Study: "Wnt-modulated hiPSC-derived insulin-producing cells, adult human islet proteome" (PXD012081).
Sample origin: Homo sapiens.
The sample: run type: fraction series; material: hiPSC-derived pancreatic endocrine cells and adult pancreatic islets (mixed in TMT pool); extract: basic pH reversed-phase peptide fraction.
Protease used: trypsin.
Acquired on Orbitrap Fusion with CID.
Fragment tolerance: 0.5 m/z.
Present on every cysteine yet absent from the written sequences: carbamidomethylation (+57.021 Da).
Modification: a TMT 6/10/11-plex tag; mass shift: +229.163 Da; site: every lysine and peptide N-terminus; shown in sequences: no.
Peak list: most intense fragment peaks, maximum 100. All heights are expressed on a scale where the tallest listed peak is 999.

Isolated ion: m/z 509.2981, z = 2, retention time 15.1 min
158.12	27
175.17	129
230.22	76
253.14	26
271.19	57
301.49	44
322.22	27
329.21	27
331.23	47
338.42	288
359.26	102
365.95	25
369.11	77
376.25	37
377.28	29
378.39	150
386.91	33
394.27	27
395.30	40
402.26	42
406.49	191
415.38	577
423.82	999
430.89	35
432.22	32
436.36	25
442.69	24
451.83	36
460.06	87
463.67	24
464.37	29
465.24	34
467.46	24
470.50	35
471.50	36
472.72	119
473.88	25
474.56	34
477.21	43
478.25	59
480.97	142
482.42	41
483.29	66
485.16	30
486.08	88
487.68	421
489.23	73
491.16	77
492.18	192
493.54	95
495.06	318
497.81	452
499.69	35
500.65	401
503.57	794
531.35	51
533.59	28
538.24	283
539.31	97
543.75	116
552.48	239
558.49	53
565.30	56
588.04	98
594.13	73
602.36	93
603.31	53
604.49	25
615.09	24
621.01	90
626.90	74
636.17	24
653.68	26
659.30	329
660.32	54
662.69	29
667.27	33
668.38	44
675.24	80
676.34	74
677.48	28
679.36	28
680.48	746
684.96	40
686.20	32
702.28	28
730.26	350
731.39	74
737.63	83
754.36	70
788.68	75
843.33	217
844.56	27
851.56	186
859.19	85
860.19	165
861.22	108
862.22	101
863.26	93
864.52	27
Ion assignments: 500.65 (parent-18^2) | 730.26 (b6) | 659.30 (y7 or b5) | 843.33 (b7) | 175.17 (y1) | 359.26 (y3 or b1) | 602.36 (b4) | 460.06 (b2) | 731.39 (b6 M+1) | 531.35 (b3) | 331.23 (a1) | 432.22 (a2) | 158.12 (y1-17)
Interpretation: ETAAGALR
Confidence: probable, 95%
Could also be: none found
Modifications: only the fixed ones
Formula: C40[13C]4H77N12[15N]O14
Theoretical neutral mass: 1016.5817 Da
Precursor mass error: -0.1 ppm
Explained intensity: 17%
Protein: HEAT repeat-containing protein 3 (HEATR3, Q7Z4Q2)
Position in protein: 97-104
Protein's organism: Homo sapiens
Precursor neutral mass: 1016.582 Da